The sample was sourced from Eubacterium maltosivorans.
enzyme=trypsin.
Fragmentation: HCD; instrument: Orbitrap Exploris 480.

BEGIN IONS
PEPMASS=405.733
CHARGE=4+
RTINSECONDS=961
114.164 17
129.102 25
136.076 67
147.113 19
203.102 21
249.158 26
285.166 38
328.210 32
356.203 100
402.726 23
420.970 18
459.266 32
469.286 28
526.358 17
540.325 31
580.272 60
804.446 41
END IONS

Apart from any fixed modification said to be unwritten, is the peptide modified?
None.

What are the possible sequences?
  RQALAYITKDDVVK	0.99

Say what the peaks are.
y1-18: 129.102
Imm-Y: 136.076
y1: 147.113
b2: 285.166
a3: 328.210
b3: 356.203
y7(2+): 402.726
b8(2+): 459.266
b4: 469.286
b5: 540.325
y7: 804.446

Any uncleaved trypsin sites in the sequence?
No cut occurred after R1 and K9, so the count is 2.

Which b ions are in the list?
b2, b3, b4, b5 and b8.